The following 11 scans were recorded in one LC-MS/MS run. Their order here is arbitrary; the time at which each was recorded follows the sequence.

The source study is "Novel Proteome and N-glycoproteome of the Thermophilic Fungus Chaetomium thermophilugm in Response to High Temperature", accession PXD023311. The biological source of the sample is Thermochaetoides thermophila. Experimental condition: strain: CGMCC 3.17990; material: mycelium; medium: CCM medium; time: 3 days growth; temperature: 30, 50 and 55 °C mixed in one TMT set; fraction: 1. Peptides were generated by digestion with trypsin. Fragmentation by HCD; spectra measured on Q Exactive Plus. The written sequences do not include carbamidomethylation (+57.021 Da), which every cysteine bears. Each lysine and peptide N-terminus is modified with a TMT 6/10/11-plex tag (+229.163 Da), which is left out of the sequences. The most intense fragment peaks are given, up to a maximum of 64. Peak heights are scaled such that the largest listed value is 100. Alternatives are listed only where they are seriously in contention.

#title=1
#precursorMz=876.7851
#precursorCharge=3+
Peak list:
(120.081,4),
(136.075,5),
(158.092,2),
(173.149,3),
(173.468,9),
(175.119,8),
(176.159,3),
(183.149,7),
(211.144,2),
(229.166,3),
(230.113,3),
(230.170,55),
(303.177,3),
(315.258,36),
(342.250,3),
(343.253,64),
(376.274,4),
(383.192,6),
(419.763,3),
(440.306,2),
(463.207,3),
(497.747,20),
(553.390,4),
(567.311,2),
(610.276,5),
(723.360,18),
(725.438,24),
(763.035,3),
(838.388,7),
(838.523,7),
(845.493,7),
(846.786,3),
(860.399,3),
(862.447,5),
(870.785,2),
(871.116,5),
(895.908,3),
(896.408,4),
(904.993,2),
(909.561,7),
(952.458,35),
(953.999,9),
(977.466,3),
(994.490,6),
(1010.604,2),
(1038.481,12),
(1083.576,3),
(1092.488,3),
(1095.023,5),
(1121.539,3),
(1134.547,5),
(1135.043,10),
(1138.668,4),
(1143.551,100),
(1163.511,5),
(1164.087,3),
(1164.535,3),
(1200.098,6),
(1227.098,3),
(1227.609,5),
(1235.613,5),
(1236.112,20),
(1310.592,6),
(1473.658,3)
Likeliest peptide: LPIGDLATQYFADRDIFCAGR [secure]
Assigned peaks: 120.08 -> F immonium; 136.08 -> Y immonium; 158.09 -> y1-NH3; 175.12 -> y1; 183.15 -> int(PI-CO); 211.14 -> int(PI); 230.11 -> int(TQ); 230.17 -> whole tag; 303.18 -> y3; 315.26 -> a1; 343.25 -> b1; 383.19 -> int(PIGD); 440.31 -> b2; 463.21 -> y4; 497.75 -> y8++; 553.39 -> b3; 567.31 -> int(PIGDLA); 610.28 -> y5; 723.36 -> y6; 725.44 -> b5; 838.39 -> y7; 838.52 -> b6; 860.40 -> y14++; 870.79 -> prec-H2O+++; 871.12 -> prec-NH3+++; 895.91 -> y15++; 896.41 -> y15++ iso1; 909.56 -> b7; 952.46 -> y16++; 977.47 -> y8-NH3; 994.49 -> y8; 1010.60 -> b8; 1038.48 -> y18++; 1083.58 -> b17++; 1092.49 -> y9-NH3; 1095.02 -> y19++; 1134.55 -> y20-H2O++; 1135.04 -> y20-NH3++; 1138.67 -> b9; 1143.55 -> y20++; 1227.61 -> b20++; 1310.59 -> y11-NH3; 1473.66 -> y12-NH3
RT: 33.5 min

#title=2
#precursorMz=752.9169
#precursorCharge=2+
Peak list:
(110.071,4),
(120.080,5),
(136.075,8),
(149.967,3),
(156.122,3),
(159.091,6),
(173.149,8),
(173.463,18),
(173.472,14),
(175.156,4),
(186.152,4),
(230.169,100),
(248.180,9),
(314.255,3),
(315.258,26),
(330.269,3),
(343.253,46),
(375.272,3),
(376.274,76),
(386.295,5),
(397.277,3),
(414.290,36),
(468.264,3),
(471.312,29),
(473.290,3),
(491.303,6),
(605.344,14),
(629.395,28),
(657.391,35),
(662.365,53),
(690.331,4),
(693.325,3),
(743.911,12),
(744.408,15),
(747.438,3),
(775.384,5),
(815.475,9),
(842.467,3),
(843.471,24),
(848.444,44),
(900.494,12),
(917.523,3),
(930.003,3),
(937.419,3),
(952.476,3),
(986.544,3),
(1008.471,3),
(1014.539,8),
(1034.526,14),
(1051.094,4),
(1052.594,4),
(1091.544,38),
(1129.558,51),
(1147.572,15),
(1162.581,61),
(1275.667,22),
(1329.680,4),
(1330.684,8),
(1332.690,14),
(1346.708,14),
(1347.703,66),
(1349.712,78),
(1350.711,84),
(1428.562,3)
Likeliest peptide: LAGWWGNDK [secure]
Assigned peaks: 159.09 -> W immonium; 230.17 -> whole tag; 315.26 -> a1; 343.25 -> b1; 376.27 -> y1; 386.30 -> a2; 414.29 -> b2; 471.31 -> b3; 473.29 -> y2-H2O; 491.30 -> y2; 605.34 -> y3; 629.40 -> a4; 657.39 -> b4; 662.37 -> y4; 743.91 -> prec-H2O++; 744.41 -> prec-NH3++; 815.48 -> a5; 843.47 -> b5; 848.44 -> y5; 900.49 -> b6; 986.54 -> a7; 1014.54 -> b7; 1034.53 -> y6; 1091.54 -> y7; 1129.56 -> b8; 1162.58 -> y8
RT: 28.8 min

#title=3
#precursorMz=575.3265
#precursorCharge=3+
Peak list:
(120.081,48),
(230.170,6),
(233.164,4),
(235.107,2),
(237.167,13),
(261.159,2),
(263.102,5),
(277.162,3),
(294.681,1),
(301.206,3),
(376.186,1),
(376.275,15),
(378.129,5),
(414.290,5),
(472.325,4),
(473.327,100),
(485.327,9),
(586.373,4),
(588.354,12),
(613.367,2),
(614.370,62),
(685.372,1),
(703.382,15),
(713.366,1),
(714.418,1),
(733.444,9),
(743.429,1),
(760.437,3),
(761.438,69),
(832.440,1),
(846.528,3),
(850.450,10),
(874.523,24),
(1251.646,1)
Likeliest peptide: ALAEFLFDDPK [secure]
Assigned peaks: 120.08 -> F immonium; 230.17 -> whole tag; 233.16 -> int(FL-CO); 235.11 -> int(FD-CO); 237.17 -> y2++; 261.16 -> int(FL); 263.10 -> int(FD); 294.68 -> y3++; 301.21 -> b1; 376.19 -> int(LFD); 376.28 -> y1; 378.13 -> int(FDD); 414.29 -> b2; 473.33 -> y2; 485.33 -> b3; 586.37 -> a4; 588.35 -> y3; 614.37 -> b4; 685.37 -> y4-H2O; 703.38 -> y4; 733.44 -> a5; 743.43 -> b5-H2O; 761.44 -> b5; 832.44 -> y5-H2O; 846.53 -> a6; 850.45 -> y5; 874.52 -> b6; 1251.65 -> b9
RT: 34.0 min

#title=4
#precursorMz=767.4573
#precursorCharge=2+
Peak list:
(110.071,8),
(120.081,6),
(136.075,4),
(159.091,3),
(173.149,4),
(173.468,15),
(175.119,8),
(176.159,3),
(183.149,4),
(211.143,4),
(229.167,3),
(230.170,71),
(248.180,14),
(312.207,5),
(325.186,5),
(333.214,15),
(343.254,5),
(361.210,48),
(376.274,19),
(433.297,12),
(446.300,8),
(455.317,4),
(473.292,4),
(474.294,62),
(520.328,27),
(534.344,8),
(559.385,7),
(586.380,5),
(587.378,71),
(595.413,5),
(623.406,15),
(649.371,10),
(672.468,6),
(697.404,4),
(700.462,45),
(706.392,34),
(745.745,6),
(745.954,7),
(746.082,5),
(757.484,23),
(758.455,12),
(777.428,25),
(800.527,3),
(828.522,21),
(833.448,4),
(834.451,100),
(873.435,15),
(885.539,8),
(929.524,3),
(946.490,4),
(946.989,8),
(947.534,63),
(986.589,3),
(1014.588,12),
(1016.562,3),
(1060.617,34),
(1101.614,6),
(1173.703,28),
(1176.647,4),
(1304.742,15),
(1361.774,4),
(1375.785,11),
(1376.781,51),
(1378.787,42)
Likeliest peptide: MLLLGAGESGK [secure]
Assigned peaks: 230.17 -> whole tag; 333.21 -> a1; 361.21 -> b1; 376.27 -> y1; 433.30 -> y2; 446.30 -> a2; 474.29 -> b2; 520.33 -> y3; 559.39 -> a3; 587.38 -> b3; 649.37 -> y4; 672.47 -> a4; 700.46 -> b4; 706.39 -> y5; 757.48 -> b5; 758.46 -> prec-H2O++; 777.43 -> y6; 800.53 -> a6; 828.52 -> b6; 834.45 -> y7; 885.54 -> b7; 929.52 -> y8-H2O; 947.53 -> y8; 986.59 -> a8; 1014.59 -> b8; 1060.62 -> y9; 1101.61 -> b9; 1173.70 -> y10
RT: 26.8 min

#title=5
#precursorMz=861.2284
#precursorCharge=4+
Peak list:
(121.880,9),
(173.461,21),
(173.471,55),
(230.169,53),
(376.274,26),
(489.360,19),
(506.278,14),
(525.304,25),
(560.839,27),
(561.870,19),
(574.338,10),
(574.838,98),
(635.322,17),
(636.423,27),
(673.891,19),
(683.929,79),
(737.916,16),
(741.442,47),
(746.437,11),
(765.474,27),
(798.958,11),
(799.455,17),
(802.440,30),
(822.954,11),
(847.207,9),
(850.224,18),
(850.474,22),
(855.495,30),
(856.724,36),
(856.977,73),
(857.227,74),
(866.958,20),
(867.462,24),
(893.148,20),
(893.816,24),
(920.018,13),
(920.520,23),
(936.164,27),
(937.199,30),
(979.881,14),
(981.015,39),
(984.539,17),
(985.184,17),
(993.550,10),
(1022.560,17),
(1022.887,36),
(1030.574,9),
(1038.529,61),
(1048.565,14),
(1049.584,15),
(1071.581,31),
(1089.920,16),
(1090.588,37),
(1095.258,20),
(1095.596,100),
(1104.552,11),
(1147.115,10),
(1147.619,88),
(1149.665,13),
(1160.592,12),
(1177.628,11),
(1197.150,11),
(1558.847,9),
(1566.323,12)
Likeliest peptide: FEEGKVPTQEEIDDMLKEFLK [secure]
Assigned peaks: 230.17 -> whole tag; 376.27 -> y1; 489.36 -> y2; 506.28 -> b2; 525.30 -> b5++; 561.87 -> y5++; 574.84 -> b6++; 635.32 -> b3; 636.42 -> y3; 673.89 -> b8++; 683.93 -> y7++; 737.92 -> b9++; 741.44 -> y8++; 765.47 -> y4; 798.96 -> y9++; 799.46 -> y9++ iso1; 802.44 -> b10++; 855.50 -> y10++; 856.72 -> prec-H2O++++; 856.98 -> prec-NH3++++; 857.23 -> prec-NH3++++ iso1; 866.96 -> b11++; 867.46 -> b11++ iso1; 893.15 -> b17+++; 920.02 -> y11++; 920.52 -> y11++ iso1; 936.16 -> b18+++; 981.02 -> b13++; 984.54 -> y12++; 985.18 -> b19+++; 1022.56 -> y20+++; 1022.89 -> b20+++; 1038.53 -> b14++; 1048.57 -> y13++; 1090.59 -> y14-NH3++; 1147.62 -> y15++; 1160.59 -> b16++; 1197.15 -> y16++
RT: 35.1 min

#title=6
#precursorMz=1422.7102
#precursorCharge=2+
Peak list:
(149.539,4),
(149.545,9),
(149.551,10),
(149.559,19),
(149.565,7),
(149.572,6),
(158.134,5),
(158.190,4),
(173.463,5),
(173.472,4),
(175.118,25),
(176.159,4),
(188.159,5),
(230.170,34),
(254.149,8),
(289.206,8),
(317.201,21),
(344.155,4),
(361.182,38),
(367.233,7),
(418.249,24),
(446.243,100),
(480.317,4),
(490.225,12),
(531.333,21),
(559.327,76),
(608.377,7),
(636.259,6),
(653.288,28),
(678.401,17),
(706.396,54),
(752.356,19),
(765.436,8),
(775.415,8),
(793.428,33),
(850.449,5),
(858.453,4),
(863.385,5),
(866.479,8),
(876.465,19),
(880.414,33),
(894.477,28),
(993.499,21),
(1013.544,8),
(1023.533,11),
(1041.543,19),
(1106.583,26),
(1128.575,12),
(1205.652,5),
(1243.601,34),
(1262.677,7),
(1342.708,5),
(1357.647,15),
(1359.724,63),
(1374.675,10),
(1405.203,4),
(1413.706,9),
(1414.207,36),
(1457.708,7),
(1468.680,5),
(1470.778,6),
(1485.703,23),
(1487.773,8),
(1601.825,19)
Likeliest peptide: SEIFSTFSDNQPGVLIQVYEGER [secure]
Assigned peaks: 175.12 -> y1; 230.17 -> whole tag; 254.15 -> int(PGV); 289.21 -> a1; 317.20 -> b1; 344.16 -> y3-NH3; 361.18 -> y3; 367.23 -> int(PGVL); 418.25 -> a2; 446.24 -> b2; 480.32 -> int(PGVLI); 490.23 -> y4; 531.33 -> a3; 559.33 -> b3; 608.38 -> int(PGVLIQ); 636.26 -> y5-NH3; 653.29 -> y5; 678.40 -> a4; 706.40 -> b4; 752.36 -> y6; 765.44 -> a5; 775.42 -> b5-H2O; 793.43 -> b5; 863.39 -> y7-NH3; 866.48 -> a6; 876.47 -> b6-H2O; 880.41 -> y7; 894.48 -> b6; 993.50 -> y8; 1013.54 -> a7; 1023.53 -> b7-H2O; 1041.54 -> b7; 1106.58 -> y9; 1128.58 -> b8; 1205.65 -> y10; 1243.60 -> b9; 1262.68 -> y11; 1342.71 -> y12-NH3; 1357.65 -> b10; 1359.72 -> y12; 1413.71 -> prec-H2O++; 1414.21 -> prec-NH3++; 1457.71 -> a11; 1468.68 -> b11-NH3; 1485.70 -> b11; 1487.77 -> y13; 1601.83 -> y14
RT: 33.3 min

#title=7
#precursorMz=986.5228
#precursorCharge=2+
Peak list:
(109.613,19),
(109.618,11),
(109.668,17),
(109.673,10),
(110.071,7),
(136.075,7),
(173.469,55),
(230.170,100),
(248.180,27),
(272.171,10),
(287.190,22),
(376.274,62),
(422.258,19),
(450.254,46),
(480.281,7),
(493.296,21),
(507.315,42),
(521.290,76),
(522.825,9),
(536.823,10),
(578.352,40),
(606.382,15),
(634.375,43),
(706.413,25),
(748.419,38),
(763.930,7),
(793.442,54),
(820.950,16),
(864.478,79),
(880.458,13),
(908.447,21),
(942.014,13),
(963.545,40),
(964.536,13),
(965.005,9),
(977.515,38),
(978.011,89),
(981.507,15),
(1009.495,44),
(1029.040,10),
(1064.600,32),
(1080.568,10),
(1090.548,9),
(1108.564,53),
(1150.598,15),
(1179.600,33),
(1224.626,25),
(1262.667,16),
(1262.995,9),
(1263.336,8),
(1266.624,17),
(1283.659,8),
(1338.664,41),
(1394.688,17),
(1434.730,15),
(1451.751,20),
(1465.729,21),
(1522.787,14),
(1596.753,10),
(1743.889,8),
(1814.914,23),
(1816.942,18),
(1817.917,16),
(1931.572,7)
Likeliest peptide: GYALNCTVASQAMK [secure]
Assigned peaks: 136.08 -> Y immonium; 230.17 -> whole tag; 287.19 -> b1; 376.27 -> y1; 422.26 -> a2; 450.25 -> b2; 493.30 -> a3; 507.32 -> y2; 521.29 -> b3; 578.35 -> y3; 606.38 -> a4; 634.38 -> b4; 706.41 -> y4; 748.42 -> b5; 793.44 -> y5; 864.48 -> y6; 880.46 -> a6; 908.45 -> b6; 963.55 -> y7; 977.52 -> prec-H2O++; 978.01 -> prec-NH3++; 981.51 -> a7; 1009.50 -> b7; 1064.60 -> y8; 1080.57 -> a8; 1090.55 -> b8-H2O; 1108.56 -> b8; 1179.60 -> b9; 1224.63 -> y9; 1266.62 -> b10; 1338.66 -> y10; 1394.69 -> b11; 1434.73 -> y11-NH3; 1451.75 -> y11; 1465.73 -> b12; 1522.79 -> y12; 1596.75 -> b13
RT: 21.3 min

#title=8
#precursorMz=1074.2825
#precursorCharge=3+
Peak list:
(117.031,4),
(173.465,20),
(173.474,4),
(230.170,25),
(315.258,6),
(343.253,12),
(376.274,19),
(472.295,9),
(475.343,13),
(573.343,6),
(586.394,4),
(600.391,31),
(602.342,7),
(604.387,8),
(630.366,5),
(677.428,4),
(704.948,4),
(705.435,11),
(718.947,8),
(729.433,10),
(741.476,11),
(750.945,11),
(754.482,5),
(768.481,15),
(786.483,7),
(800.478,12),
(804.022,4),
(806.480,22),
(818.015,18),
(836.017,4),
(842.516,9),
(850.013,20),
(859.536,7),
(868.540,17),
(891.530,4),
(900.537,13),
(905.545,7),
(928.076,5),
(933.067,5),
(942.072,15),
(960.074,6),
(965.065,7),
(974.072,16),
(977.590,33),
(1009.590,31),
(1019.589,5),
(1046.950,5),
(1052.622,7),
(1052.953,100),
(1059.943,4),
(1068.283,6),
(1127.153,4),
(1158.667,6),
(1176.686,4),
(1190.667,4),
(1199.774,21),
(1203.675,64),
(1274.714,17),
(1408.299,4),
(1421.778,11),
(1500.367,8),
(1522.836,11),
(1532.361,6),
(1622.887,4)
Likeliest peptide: IETGVLKPGM(+15.99)VVTFAPSNVTTEVK [secure]
Assigned peaks: 230.17 -> whole tag; 315.26 -> a1; 343.25 -> b1; 376.27 -> y1; 472.30 -> b2; 475.34 -> y2; 573.34 -> b3; 600.39 -> b7++; 602.34 -> y9++; 604.39 -> y3; 630.37 -> b4; 677.43 -> b9++; 705.44 -> y4; 729.43 -> b5; 750.95 -> b10++; 800.48 -> b11++; 806.48 -> y5; 842.52 -> b6; 850.01 -> b12++; 891.53 -> b13-H2O++; 900.54 -> b13++; 905.55 -> y6; 965.07 -> b14-H2O++; 974.07 -> b14++; 1009.59 -> b15++; 1019.59 -> y7; 1052.95 -> prec-CH4SO+++; 1068.28 -> prec-H2O+++; 1199.77 -> b7; 1203.68 -> y9; 1274.71 -> y10; 1421.78 -> y11; 1522.84 -> y12
RT: 26.9 min

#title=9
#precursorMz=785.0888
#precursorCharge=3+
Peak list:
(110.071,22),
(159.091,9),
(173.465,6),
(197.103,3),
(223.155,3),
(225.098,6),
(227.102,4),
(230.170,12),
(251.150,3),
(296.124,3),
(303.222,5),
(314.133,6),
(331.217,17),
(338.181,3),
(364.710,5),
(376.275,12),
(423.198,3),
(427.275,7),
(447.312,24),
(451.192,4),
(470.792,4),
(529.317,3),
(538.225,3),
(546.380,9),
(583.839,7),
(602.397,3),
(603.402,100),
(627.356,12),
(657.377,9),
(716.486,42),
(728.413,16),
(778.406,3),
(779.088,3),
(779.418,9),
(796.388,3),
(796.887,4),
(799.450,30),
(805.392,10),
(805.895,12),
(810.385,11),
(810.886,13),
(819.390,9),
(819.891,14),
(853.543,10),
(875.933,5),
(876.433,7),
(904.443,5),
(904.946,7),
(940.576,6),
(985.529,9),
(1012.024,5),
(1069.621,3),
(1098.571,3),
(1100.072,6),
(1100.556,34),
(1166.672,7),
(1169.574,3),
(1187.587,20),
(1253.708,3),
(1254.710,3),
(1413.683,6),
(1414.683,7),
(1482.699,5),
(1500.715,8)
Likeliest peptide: TPTQAAWDSPESHIGVAK [secure]
Assigned peaks: 110.07 -> H immonium; 159.09 -> W immonium; 197.10 -> int(SH-CO); 223.16 -> int(HI-CO); 225.10 -> int(SH); 227.10 -> int(PE); 230.17 -> whole tag; 251.15 -> int(HI); 296.12 -> int(SPE-H2O); 303.22 -> a1; 314.13 -> int(SPE); 331.22 -> b1; 338.18 -> int(SHI); 376.28 -> y1; 427.28 -> y6++; 447.31 -> y2; 451.19 -> int(PESH); 470.79 -> y7++; 529.32 -> b3; 546.38 -> y3; 583.84 -> y9++; 603.40 -> y4; 627.36 -> y10++; 657.38 -> b4; 716.49 -> y5; 728.41 -> b5; 779.09 -> prec-H2O+++; 779.42 -> prec-NH3+++; 799.45 -> b6; 810.39 -> b13-H2O++; 810.89 -> b13-H2O++ iso1; 819.39 -> b13++; 819.89 -> b13++ iso1; 853.54 -> y6; 875.93 -> b14++; 876.43 -> b14++ iso1; 904.44 -> b15++; 904.95 -> b15++ iso1; 940.58 -> y7; 985.53 -> b7; 1012.02 -> y17++; 1069.62 -> y8; 1100.56 -> b8; 1166.67 -> y9; 1169.57 -> b9-H2O; 1187.59 -> b9; 1253.71 -> y10; 1254.71 -> y10 iso1; 1413.68 -> b11; 1414.68 -> b11 iso1; 1482.70 -> b12-H2O; 1500.72 -> b12
RT: 19.5 min

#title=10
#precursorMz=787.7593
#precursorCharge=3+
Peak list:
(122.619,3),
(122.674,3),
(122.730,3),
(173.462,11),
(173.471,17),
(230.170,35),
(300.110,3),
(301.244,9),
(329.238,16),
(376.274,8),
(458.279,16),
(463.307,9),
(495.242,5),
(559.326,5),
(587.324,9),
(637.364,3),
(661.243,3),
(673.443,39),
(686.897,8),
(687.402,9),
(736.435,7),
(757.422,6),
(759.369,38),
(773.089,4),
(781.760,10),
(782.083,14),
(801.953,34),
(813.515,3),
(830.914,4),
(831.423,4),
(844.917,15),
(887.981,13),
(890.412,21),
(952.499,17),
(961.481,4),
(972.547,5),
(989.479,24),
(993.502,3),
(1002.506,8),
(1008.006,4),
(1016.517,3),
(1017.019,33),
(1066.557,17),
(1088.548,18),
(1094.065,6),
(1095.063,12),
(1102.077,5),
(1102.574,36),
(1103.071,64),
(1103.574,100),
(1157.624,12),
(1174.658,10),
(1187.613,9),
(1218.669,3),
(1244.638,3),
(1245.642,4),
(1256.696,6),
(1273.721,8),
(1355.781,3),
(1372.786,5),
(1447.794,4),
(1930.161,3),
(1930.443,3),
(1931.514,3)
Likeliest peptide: VEEGDMVVVGQCRPLSK [secure]
Assigned peaks: 230.17 -> whole tag; 301.24 -> a1; 329.24 -> b1; 376.27 -> y1; 458.28 -> b2; 463.31 -> y2; 559.33 -> y7++; 587.32 -> b3; 637.36 -> y9++; 673.44 -> y4; 686.90 -> y10++; 687.40 -> y10++ iso1; 736.44 -> y11++; 759.37 -> b5; 781.76 -> prec-H2O+++; 782.08 -> prec-NH3+++; 801.95 -> y12++; 844.92 -> b13++; 887.98 -> y14++; 890.41 -> b6; 952.50 -> y15++; 961.48 -> a7; 972.55 -> y6-NH3; 989.48 -> b7; 993.50 -> b16++; 1008.01 -> y16-H2O++; 1017.02 -> y16++; 1088.55 -> b8; 1157.62 -> y8-NH3; 1174.66 -> y8; 1187.61 -> b9; 1244.64 -> b10; 1245.64 -> b10 iso1; 1256.70 -> y9-NH3; 1273.72 -> y9; 1372.79 -> y10
RT: 20.2 min

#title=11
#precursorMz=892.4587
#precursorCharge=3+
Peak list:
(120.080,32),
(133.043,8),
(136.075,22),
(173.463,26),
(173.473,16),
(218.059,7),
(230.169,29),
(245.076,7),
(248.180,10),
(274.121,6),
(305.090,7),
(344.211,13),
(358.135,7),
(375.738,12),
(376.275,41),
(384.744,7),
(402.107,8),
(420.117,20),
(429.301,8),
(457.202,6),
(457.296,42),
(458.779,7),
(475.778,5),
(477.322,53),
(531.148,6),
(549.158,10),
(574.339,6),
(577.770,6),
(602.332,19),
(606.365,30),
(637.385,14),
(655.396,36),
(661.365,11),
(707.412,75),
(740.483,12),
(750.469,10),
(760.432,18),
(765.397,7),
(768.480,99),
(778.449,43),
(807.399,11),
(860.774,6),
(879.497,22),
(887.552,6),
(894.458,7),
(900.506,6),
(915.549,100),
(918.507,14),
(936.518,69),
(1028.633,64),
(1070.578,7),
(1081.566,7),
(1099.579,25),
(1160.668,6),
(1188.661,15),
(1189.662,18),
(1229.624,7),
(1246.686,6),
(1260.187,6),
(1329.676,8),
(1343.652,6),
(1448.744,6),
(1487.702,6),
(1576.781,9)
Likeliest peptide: NLPTIFICGSDEYGTATETK [secure]
Assigned peaks: 120.08 -> F immonium; 133.04 -> C(cam) immonium; 136.08 -> Y immonium; 218.06 -> int(CG); 230.17 -> whole tag; 245.08 -> int(DE); 274.12 -> int(IC); 305.09 -> int(CGS); 344.21 -> b1; 376.28 -> y1; 420.12 -> int(CGSD); 429.30 -> a2; 457.30 -> b2; 477.32 -> y2; 606.37 -> y3; 637.39 -> b4-H2O; 655.40 -> b4; 707.41 -> y4; 740.48 -> a5; 750.47 -> b5-H2O; 760.43 -> y5-H2O; 768.48 -> b5; 778.45 -> y5; 879.50 -> y6; 887.55 -> a6; 915.55 -> b6; 918.51 -> y7-H2O; 936.52 -> y7; 1028.63 -> b7; 1081.57 -> y8-H2O; 1099.58 -> y8; 1160.67 -> a8; 1188.66 -> b8; 1189.66 -> b8 iso1; 1343.65 -> y10; 1487.70 -> y12; 1576.78 -> b12
RT: 30.1 min